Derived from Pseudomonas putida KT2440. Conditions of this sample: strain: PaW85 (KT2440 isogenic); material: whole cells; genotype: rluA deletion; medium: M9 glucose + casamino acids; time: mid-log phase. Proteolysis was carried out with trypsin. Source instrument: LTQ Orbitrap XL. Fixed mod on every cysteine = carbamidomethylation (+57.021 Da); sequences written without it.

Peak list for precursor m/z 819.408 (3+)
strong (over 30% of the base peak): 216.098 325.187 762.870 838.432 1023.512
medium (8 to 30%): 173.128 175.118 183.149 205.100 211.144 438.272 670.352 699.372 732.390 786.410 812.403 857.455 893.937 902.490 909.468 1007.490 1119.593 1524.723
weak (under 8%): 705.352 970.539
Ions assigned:
y1 +R 175.118
y7 838.432
y8 +A 909.468
y9 +N 1023.512
y12++ +SWL 705.352
y13 +N(deam) 1524.723
y13++ 762.870
y14++ +V 812.403
y15++ +Y 893.937
y17++ +NL 1007.490
b6 670.352
a2 205.100
PL-CO internal 183.149
PL internal 211.144
PLN internal 325.187
PLNL internal 438.272
Rank 1: MTPLNLYVN(deam)SWLNAPAHTAWR
Match probability: 90%
Next best: none
Monoisotopic mass: 2455.2107 Da | Matched intensity: 73% | Protein match: Aldose-ketose isomerase (yihS, Q88P39) | Location: 1-21 | Protein's organism: Pseudomonas putida | Precursor neutral mass: 2455.202 Da | Order taken from the database: M1-L4, N5-L6, S10-L12, P15-W20